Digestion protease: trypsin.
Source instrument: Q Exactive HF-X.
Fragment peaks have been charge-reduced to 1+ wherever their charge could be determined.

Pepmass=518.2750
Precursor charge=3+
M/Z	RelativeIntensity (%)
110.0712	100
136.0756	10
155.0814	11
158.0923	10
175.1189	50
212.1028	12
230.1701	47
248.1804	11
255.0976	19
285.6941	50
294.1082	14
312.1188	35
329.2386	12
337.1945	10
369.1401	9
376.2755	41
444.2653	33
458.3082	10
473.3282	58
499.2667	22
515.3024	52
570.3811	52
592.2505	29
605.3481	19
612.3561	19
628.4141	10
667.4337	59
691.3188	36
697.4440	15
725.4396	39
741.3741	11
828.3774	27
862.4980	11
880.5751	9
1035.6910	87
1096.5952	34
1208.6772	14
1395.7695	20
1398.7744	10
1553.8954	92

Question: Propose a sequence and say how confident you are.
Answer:
1. [+229.1629]-VDAPLHVC[+57.0215]EQR | almost certain, 99%

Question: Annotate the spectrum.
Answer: y1+ = 175.1189, y4+ = 592.2505, y5+ = 691.3188, y6+ = 828.3774, b1+ = 329.2386, b2+ = 444.2653, b3+ = 515.3024, b4+ = 612.3561, b5+ = 725.4396, b6+ = 862.4980, y1-NH3+ = 158.0923, a5+ = 697.4440, H immonium = 110.0712, intact tag = 230.1701

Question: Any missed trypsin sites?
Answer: Zero missed sites.

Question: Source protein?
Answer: Bifunctional 3'-phosphoadenosine 5'-phosphosulfate synthase 1 (PAPSS1, O43252), residues 158 to 168.

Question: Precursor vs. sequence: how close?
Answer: The error is +0.1 ppm, given a calculated m/z of 518.2750.